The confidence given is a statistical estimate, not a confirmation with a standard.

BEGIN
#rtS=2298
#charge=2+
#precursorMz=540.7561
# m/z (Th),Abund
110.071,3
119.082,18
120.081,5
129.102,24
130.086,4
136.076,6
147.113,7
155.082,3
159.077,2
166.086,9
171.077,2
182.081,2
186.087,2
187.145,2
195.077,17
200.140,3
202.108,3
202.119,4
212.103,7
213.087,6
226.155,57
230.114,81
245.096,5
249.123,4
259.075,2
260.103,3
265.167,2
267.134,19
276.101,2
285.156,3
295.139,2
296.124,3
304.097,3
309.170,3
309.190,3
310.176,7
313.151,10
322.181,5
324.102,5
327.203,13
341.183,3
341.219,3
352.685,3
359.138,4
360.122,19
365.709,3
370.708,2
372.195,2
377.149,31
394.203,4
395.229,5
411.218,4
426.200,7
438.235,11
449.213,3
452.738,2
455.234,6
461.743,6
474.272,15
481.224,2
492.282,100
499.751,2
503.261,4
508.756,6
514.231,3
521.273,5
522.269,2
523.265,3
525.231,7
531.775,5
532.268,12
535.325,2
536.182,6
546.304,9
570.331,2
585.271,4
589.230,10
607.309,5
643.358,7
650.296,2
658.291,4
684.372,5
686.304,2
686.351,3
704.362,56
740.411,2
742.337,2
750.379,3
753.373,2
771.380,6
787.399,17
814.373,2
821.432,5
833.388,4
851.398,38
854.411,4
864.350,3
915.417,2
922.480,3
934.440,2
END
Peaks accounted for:
166.09: y1
267.13: y2
395.23: y3
492.28: y4
607.31: y5
704.36: y6
352.69: y6^2+
851.40: y7
426.20: y7^2+
230.11: b2
377.15: b3
589.23: b5
814.37: b7
915.42: b8
249.12: y2-H2O
474.27: y4-H2O
686.35: y6-H2O
787.40: y7-CH4SO
833.39: y7-H2O
394.20: y7-CH4SO^2+
481.22: y8-H2O^2+
212.10: b2-H2O
213.09: b2-NH3
313.15: b3-CH4SO
359.14: b3-H2O
360.12: b3-NH3
525.23: b5-CH4SO
750.38: b7-CH4SO
449.21: b8-H2O^2+
202.12: a2
508.76: prec-CH4SO^2+
226.16: int. PK
245.10: int. M(ox)P
276.10: int. QM(ox)
309.19: int. PKT-H2O
327.20: int. PKT
341.18: int. DPK
438.24: int. PDPK
120.08: imm(F)
Possible peptides: {"TQM(ox)PDPKTF": "confident"}
PTMs: oxidation on M3 | Chemical formula: C47H73N11O16S | Calculated monoisotopic mass: 1079.4957 Da | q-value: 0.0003 | From protein: Zinc finger protein 706 (ZNF706, Q9Y5V0) | Residues: 46-54 | Observed mass: 1079.498 Da | Order not shown by the fragments: T1-Q2

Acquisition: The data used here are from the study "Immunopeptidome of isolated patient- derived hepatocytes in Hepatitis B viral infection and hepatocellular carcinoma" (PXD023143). Source organism: Homo sapiens. The study maps HLA class I peptides presented by primary hepatocytes isolated from liver tissue of patients with HBV infection and/or hepatocellular carcinoma, to find HBV-derived and tumour-associated antigen peptides for immunotherapy. Hepatocytes from tumour-free and tumour tissues were isolated without perfusion, HLA-I complexes were immunoprecipitated, and the eluted peptides were identified by LC-MS/MS. These are peptides measured without any protease digest. The spectra come from Orbitrap Fusion Lumos, and fragmentation was by HCD.